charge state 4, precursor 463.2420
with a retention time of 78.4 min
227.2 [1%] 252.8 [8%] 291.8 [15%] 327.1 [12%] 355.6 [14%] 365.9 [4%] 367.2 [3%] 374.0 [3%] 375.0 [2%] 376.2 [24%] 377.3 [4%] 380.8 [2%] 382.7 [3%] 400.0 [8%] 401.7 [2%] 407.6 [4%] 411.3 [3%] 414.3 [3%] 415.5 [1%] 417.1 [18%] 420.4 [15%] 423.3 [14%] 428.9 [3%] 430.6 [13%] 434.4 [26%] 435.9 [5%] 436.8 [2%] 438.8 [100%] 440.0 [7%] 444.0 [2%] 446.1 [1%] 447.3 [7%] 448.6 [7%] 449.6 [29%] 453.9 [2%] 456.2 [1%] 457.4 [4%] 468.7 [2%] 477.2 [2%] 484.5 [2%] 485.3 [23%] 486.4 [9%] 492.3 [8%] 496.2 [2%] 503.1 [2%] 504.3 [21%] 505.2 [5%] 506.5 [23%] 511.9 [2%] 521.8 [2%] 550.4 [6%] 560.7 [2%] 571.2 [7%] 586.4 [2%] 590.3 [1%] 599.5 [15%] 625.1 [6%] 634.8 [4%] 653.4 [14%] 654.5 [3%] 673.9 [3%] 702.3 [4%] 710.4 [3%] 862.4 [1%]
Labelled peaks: 291.8 b4++, 327.1 b5++, 376.2 y1, 377.3 y1 isotope, 420.4 b7++, 428.9 y7-H3PO4++, 438.8 parent-H3PO4++++, 447.3 y2, 485.3 b3, 486.4 b3 isotope, 504.3 y3, 505.2 y3 isotope, 506.5 y8++, 511.9 b10-H3PO4++, 550.4 y10-H3PO4++, 599.5 y10++, 653.4 b5, 654.5 b5 isotope, 673.9 b12++, 702.3 b13++, 710.4 b6
Top candidate: [+229.1629]-AALPAGEGGS[+79.9663]PEGAK[+229.1629]
Est. probability: 0.99
PTMs: a TMT 6/10/11-plex tag on the N-terminus, phosphorylation on S10 and a TMT 6/10/11-plex tag on K15
Theoretical neutral mass: 1848.9388 Da
Matched intensity: 57%
Neutral mass: 1848.939 Da
Order not shown by the fragments: A1-L3, G8-E12

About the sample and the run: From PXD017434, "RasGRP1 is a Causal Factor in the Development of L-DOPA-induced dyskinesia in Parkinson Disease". In terms of species, the sample is from Mus musculus. Cleaved with trypsin. Measured on Orbitrap Fusion (CID). The fragment scans are low resolution (about ±0.5 m/z).